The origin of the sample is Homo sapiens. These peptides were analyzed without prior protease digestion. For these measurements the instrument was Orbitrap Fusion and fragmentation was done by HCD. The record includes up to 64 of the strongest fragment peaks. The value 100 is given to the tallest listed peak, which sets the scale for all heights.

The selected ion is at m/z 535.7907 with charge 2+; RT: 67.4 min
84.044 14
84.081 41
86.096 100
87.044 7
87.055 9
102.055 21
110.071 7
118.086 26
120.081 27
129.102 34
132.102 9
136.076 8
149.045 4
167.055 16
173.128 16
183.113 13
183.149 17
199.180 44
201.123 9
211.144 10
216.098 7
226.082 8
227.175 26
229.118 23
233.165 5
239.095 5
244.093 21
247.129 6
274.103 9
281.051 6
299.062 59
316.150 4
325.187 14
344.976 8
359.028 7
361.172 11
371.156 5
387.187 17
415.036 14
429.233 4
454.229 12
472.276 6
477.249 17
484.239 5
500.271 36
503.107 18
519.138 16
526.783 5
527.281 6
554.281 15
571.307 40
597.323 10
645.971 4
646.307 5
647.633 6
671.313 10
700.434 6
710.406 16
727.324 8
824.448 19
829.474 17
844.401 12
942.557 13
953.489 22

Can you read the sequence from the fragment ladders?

The neutral mass calculated from the precursor m/z 535.7907 and charge 2+ is 1069.567 Da.

Beginning at water plus a proton (19.018), read the y ions from the C-terminus:
y1 118.086: +99.068 = V
y2 247.129: +129.043 = E
y3 361.172: +114.043 = N
y5 571.307: +210.135 = possibly L/I + P
y ion 844.401: +273.094 = possibly S + W
From the last y ion to the whole peptide (MH+): 226.17 = perhaps L/I + L/I

The b series is read from the N-terminus and starts from a proton (1.007):
b2 227.175: +226.168 = perhaps L/I + L/I
b4 429.233: +202.058 = possibly A + M, or C + V, or D + S
b5 500.271: +71.038 = A
b6 597.323: +97.052 = P
b7 710.406: +113.083 = L/I
b8 824.448: +114.042 = N
b9 953.489: +129.041 = E
Subtracting water and the last b ion from MH+: 99.07 = V

That gives [gap 226.168][gap 202.058]APLNEV; these steps do not settle the rest. Leu and Ile weigh the same, so both are written L.

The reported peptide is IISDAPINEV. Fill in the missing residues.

II weighs 226.168, for the gap of 226.168.
SD weighs 202.059, for the gap of 202.058.
The whole peptide comes to 1069.566 Da, against 1069.567 measured.

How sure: secure, 99%
Fragment assignments:
mz,ion
84.044,imm(E-H2O)
86.096,imm(L/I)
87.055,imm(N)
102.055,imm(E)
118.086,y1
173.128,int IS-CO
183.113,int IS-H2O
183.149,int PI-CO
199.180,a2
201.123,int IS
211.144,int PI
216.098,int NE-CO
226.082,int NE-H2O
227.175,b2
229.118,y2-H2O
244.093,int NE
247.129,y2
274.103,int SDA
316.150,int ISD
325.187,int PIN
361.172,y3
371.156,int SDAP
387.187,int ISDA
429.233,b4
454.229,int PINE
472.276,a5
500.271,b5
526.783,p-H2O++
527.281,p-NH3++
554.281,y5-NH3
571.307,y5
597.323,b6
710.406,b7
824.448,b8
844.401,y8
953.489,b9